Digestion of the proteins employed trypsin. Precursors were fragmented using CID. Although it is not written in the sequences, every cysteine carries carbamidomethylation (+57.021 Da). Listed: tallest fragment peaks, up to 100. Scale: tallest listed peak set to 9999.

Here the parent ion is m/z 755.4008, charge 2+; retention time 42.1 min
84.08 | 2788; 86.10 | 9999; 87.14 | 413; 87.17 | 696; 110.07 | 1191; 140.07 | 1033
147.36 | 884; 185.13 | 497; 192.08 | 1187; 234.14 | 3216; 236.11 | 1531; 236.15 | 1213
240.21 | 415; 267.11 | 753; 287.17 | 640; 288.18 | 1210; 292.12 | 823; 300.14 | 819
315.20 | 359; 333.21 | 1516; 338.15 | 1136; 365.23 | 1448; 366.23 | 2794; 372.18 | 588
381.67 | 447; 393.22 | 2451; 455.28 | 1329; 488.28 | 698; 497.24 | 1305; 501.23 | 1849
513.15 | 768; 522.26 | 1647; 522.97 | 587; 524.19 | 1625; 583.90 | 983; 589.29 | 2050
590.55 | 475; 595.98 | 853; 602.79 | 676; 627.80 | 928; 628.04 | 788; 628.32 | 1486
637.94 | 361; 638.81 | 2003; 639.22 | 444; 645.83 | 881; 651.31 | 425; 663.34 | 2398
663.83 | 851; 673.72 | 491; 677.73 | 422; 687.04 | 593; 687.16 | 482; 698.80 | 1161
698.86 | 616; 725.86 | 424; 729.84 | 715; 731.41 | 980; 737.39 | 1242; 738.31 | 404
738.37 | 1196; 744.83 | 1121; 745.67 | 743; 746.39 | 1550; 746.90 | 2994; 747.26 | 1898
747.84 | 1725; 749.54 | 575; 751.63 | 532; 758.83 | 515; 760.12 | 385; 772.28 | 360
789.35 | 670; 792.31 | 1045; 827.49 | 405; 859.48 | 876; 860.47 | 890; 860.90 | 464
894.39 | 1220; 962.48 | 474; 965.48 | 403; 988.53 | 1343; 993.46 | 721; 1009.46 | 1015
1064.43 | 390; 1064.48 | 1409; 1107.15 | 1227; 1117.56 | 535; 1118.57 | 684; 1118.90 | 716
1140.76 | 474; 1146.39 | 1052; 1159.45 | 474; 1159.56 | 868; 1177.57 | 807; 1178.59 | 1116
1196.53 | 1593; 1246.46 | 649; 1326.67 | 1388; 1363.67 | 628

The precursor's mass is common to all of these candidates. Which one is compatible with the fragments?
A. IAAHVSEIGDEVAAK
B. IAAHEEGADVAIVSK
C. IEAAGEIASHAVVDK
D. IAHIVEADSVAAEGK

Answer: B
The b and y ion matches total 6 for A, 18 for B, 2 for C and 4 for D.

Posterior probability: 99%
Assigned peaks: 234.14 [y2] | 333.21 [y3] | 731.41 [y7] | 859.48 [y9] | 988.53 [y10] | 1117.56 [y11] | 663.34 [y13++] | 698.86 [y14++] | 185.13 [b2] | 393.22 [b4] | 522.26 [b5] | 651.31 [b6] | 894.39 [b9] | 993.46 [b10] | 497.24 [b10++] | 1064.48 [b11] | 1177.57 [b12] | 589.29 [b12++] | 1363.67 [b14] | 315.20 [y3-H2O] | 1159.56 [b12-H2O] | 746.39 [precursor-H2O++] | 746.90 [precursor-NH3++] | 84.08 [Imm-K-NH3] | 86.10 [Imm-L/I] | 110.07 [Imm-H] | 1118.57 [y11 isotope]